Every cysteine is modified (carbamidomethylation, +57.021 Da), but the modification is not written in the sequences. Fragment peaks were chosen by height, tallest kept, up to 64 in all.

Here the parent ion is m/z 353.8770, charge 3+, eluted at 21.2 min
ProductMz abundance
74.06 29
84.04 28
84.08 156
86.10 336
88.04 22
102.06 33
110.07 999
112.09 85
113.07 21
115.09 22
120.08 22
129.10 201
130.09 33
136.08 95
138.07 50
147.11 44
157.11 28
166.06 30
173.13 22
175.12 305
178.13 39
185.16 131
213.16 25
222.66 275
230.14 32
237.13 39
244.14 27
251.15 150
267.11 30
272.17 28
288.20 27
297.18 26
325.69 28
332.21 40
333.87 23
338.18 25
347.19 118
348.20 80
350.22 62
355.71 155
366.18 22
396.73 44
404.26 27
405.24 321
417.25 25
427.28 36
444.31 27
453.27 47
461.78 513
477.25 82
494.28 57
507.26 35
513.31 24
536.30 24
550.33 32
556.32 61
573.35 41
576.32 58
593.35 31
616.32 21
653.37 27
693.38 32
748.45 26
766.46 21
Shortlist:
  HLVHELRR | 99%
Modifications: none
Chemical formula: C46H78N18O11
Monoisotopic mass: 1058.6097 Da
Precursor error: -0.5 ppm
Intensity explained: 74%
Protein match: 3-ketoacyl-CoA thiolase, mitochondrial (ACAA2, P42765)
Location: 364-371
Order not fixed by the main ion series: L6-R7
Identified fragments:
110.07: immonium H
461.78: y7 2+
86.10: immonium L/I
405.24: y6 2+
175.12: y1
222.66: y3 2+
355.71: y5 2+
251.15: b2
185.16: int LV-CO
347.19: y5-NH3 2+
112.09: immonium R-NH3
348.20: prec-NH3 3+
350.22: b3
556.32: y4-NH3
453.27: y7-NH3 2+
396.73: y6-NH3 2+
573.35: y4
332.21: b3-H2O
237.13: int VH
427.28: y3-NH3
102.06: immonium E
693.38: y5-NH3
267.11: int HE
84.04: immonium E-H2O
157.11: y1-H2O
244.14: b4 2+
213.16: int LV
366.18: int VHE
616.32: b5

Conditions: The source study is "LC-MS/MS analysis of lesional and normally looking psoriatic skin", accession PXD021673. The sample analysed here came from Homo sapiens. Recorded for this sample: material: healthy skin; clinical group: healthy volunteer. Digestion enzyme: trypsin. The instrument in this experiment was Q Exactive; ions were fragmented by HCD.